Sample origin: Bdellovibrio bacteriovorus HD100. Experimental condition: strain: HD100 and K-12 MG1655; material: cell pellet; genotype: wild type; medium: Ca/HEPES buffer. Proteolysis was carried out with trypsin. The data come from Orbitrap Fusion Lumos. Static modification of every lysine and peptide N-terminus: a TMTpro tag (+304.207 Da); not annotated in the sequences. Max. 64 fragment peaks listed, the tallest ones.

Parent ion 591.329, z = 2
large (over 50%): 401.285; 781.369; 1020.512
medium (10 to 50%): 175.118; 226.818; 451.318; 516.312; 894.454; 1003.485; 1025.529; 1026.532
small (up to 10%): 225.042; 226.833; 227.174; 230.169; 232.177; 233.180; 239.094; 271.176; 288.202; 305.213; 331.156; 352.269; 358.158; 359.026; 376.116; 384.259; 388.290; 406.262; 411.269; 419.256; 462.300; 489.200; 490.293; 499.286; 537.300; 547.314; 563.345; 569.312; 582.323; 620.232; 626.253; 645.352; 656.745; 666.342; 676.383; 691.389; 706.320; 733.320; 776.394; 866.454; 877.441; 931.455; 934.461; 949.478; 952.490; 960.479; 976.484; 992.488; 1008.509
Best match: TMEDILR - 0.85 or TMEDLLR - 0.10
Leucine and isoleucine cannot be told apart here.
Modifications: only the fixed ones
Elemental formula: C44[13C]7H89N11[15N]2O16S
Calculated monoisotopic mass: 1180.6446 Da
Bonds covered: 6 of 6
Protein's organism: Bdellovibrio bacteriovorus
Observed mass: 1180.643 Da
Order not shown by the fragments: none
Assignments for the first candidate: 781.369 (b4+), 401.285 (y3+), 175.118 (y1+), 894.454 (b5+), 516.312 (y4+), 406.262 (b1+), 271.176 (y2-NH3+), 537.300 (b2+), 666.342 (b3+), 288.202 (y2+), 776.394 (y6+), 376.116 (internal MED), 305.213 (tag ion), 499.286 (y4-NH3+), 582.323 (parent-H2O++), 384.259 (y3-NH3+), 358.158 (internal EDI), 866.454 (a5+), 227.174 (internal IL), 645.352 (y5+), 489.200 (internal MEDI)